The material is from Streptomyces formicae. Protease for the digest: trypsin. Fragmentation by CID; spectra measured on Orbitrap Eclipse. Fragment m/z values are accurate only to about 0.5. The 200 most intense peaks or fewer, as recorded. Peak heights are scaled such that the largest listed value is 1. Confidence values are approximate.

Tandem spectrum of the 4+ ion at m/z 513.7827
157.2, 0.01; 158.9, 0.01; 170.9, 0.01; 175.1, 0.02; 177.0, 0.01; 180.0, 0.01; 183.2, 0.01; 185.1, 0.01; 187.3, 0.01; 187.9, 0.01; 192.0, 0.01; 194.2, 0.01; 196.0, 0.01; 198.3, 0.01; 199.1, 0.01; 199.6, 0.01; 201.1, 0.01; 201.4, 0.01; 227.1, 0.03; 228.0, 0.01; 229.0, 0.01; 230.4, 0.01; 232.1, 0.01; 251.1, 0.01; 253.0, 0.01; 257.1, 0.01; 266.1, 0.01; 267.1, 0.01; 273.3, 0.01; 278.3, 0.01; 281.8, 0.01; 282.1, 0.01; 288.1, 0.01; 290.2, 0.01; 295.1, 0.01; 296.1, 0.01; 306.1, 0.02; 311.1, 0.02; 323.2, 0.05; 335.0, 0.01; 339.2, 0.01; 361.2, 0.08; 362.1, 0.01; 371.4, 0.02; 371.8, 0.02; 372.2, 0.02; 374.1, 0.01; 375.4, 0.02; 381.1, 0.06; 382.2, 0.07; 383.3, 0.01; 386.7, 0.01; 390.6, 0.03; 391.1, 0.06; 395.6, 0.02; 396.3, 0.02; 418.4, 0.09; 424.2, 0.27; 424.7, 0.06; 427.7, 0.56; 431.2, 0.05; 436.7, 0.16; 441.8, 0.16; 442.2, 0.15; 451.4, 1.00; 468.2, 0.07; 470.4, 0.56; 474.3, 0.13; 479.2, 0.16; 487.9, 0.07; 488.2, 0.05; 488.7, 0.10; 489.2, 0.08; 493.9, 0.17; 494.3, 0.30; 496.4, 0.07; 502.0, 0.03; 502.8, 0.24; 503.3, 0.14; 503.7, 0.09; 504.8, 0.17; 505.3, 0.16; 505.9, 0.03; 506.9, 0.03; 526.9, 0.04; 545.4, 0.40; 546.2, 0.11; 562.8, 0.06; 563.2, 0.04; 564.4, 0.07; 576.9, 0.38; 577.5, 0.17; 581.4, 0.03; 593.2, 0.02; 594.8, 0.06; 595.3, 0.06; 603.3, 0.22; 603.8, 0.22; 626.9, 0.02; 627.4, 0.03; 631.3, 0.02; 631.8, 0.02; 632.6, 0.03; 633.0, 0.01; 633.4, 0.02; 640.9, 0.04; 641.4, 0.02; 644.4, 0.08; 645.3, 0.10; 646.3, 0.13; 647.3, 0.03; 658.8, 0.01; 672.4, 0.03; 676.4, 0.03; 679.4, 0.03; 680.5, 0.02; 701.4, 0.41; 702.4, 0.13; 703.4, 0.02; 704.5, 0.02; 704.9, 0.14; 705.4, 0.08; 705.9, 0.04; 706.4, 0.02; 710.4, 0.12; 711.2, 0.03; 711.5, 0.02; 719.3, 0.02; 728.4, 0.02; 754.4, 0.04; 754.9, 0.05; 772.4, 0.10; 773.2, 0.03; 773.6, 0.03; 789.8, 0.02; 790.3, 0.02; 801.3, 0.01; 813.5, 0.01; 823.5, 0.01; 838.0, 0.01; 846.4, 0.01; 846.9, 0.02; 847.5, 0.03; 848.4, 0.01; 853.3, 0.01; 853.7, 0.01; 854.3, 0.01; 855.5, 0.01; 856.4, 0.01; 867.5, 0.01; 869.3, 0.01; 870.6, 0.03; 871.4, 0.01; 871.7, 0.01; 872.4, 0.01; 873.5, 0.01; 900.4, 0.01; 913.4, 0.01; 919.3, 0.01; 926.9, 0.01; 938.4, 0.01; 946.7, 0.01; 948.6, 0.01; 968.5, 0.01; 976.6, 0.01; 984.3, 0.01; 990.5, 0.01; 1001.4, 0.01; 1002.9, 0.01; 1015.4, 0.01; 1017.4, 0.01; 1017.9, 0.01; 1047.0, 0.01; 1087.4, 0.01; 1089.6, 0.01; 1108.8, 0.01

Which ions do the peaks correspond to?
b10+++ at 470.4; b8+++ at 427.7; y6+ at 701.4; y4+ at 545.4; b7++ at 576.9; b4++ at 424.2; y11++ at 603.3; b10++ at 704.9; y3+ at 474.3; y6+ isotope at 702.4; b3+ at 710.4; y4+ isotope at 546.2; y7+ at 772.4; y5+ at 644.4; y2+ at 361.2; b1+ at 468.2; b8++ at 640.9; b2+ at 581.4; b9++ at 676.4; b4+ at 847.5; b3+ isotope at 711.2; y7+ isotope at 773.2; y1+ at 175.1; y2+ isotope at 362.1; b4+ isotope at 848.4

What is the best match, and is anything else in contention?
  (+304.21)-YIEHPAHQAGVALWR: very high

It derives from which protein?
Dabb (KY5_3928, A0A291QBR5), residues 71 to 85.